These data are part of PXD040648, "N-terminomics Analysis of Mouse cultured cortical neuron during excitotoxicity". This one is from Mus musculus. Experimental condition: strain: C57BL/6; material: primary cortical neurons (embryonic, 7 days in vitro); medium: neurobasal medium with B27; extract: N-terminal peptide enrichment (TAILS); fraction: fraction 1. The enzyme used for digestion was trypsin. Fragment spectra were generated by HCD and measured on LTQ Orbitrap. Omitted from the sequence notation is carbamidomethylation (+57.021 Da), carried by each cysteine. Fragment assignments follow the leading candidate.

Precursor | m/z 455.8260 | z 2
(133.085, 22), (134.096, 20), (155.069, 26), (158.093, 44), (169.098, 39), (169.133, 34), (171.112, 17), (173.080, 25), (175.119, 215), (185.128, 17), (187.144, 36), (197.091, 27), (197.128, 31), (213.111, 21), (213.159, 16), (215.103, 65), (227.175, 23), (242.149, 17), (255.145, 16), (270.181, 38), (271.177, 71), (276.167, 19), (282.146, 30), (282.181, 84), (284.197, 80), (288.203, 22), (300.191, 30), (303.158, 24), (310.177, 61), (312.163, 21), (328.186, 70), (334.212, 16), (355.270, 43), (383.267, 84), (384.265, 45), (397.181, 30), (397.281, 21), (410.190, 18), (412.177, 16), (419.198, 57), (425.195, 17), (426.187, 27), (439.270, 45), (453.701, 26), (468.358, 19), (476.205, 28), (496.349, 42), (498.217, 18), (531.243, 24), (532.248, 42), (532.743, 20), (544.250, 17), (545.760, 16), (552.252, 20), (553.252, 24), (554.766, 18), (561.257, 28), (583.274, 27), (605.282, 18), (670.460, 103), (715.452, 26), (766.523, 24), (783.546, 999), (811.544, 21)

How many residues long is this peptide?
Length: 8 residues.

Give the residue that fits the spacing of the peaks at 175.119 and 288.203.
A residue mass of 113.084, that of leucine or isoleucine (L/I), matches the observed gap of 113.084.

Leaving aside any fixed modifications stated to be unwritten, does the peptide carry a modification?
Yes, list dimethylation on the N-terminus.

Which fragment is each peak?
175.12: y1 +R
288.20: y2 +L
670.46: y6
783.55: y7 +L
158.09: y1-NH3
271.18: y2-NH3
384.27: y3-NH3
766.52: y7-NH3
171.11: LG internal
213.16: LV internal
227.18: LL internal
270.18: GLV internal
284.20: LGL internal
383.27: LGLV internal

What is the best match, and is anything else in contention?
{"(+28.03)-VLGLVLLR": "fairly high"}

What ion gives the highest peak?
You are looking at y7 at m/z 783.546, which corresponds to the last 7 residues (LGLVLLR), charge 1+.